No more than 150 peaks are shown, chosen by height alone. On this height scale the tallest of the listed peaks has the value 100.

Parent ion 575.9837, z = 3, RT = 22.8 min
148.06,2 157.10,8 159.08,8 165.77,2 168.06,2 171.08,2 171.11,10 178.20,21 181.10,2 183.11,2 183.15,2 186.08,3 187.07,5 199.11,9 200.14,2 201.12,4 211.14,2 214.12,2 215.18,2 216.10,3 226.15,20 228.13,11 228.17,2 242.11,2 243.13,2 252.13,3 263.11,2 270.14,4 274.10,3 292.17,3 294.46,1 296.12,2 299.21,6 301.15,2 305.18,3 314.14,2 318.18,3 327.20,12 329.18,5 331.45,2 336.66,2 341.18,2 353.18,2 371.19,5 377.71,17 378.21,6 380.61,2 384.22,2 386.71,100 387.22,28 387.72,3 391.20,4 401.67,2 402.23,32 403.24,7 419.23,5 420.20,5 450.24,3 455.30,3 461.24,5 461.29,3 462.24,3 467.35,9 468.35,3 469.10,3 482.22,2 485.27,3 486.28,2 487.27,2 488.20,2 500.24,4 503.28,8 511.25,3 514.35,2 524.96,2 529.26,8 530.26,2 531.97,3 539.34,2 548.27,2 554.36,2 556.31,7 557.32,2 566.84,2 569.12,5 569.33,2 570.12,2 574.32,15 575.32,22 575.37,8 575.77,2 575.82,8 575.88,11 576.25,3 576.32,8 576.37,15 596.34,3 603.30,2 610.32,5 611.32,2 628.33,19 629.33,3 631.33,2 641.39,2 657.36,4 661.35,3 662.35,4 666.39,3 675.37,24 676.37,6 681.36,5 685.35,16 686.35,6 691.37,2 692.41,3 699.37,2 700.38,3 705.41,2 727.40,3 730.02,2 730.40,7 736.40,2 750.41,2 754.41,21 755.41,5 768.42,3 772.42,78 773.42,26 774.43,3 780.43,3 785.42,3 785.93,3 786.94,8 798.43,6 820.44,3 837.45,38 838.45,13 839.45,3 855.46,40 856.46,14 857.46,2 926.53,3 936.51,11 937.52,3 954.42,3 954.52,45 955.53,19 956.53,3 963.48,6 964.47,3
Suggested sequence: GVAVKPDTSVPTATPKGT (prob. 0.99)
Mods: none
Molecular formula: C75H128N20O26
Error: -0.9 ppm
Explained intensity: 67%
From protein: GIY-YIG domain-containing protein (LOC112286182, A9SSQ0)
Protein's organism: Physcomitrium patens
Order not shown by the fragments: G1-V2, P6-T8, K16-T18
Peak annotations: 305.18 = y3 +KGT, 402.23 = y4 +P, 503.28 = y5 +T, 574.32 = y6 +A, 675.37 = y7 +T, 772.42 = y8 +P, 386.71 = y8++, 700.38 = y14++, 785.42 = y16++ +AV, 157.10 = b2 +GV, 228.13 = b3 +A, 327.20 = b4 +V, 455.30 = b5 +K, 768.42 = b8 +PDT, 855.46 = b9 +S, 954.52 = b10 +V, 159.08 = y2-H2O, 384.22 = y4-H2O, 485.27 = y5-H2O, 556.31 = y6-H2O, 657.36 = y7-H2O, 329.18 = y7-H2O++, 754.41 = y8-H2O, 377.71 = y8-H2O++, 691.37 = y14-H2O++, 750.41 = b8-H2O, 837.45 = b9-H2O, 419.23 = b9-H2O++, 936.51 = b10-H2O, 200.14 = a3, 299.21 = a4, 926.53 = a10, 171.11 = internal VA, 181.10 = internal PT-H2O, 199.11 = internal PT, 226.15 = internal KP, 228.17 = internal VK, 252.13 = internal PTA-H2O, 270.14 = internal PTA, 296.12 = internal PDT-H2O, 314.14 = internal PDT, 341.18 = internal KPD, 371.19 = internal PTAT, 500.24 = internal PDTSV, 596.34 = internal PTATPK, 378.21 = y8-H2O++ isotope, 387.22 = y8++ isotope, 387.72 = y8++ 2nd isotope, 403.24 = y4 isotope, 486.28 = y5-H2O isotope, 557.32 = y6-H2O isotope, 676.37 = y7 isotope, 755.41 = y8-H2O isotope, 773.42 = y8 isotope, 774.43 = y8 2nd isotope, 785.93 = y16++ isotope, 838.45 = b9-H2O isotope, 839.45 = b9-H2O 2nd isotope, 856.46 = b9 isotope, 857.46 = b9 2nd isotope, 937.52 = b10-H2O isotope, 955.53 = b10 isotope, 956.53 = b10 2nd isotope

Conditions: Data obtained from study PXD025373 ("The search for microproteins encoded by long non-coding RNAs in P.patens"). The biological material was derived from Physcomitrium patens. Peptidomic mass spectrometry of the moss Physcomitrella patens was used to validate translation of small open reading frames predicted in long non-coding RNAs. Sample conditions: material: gametophore; extract: endogenous peptides. The experiment did not involve protease digestion of the sample. The measurements used Q Exactive HF as the mass spectrometer and HCD for fragmentation.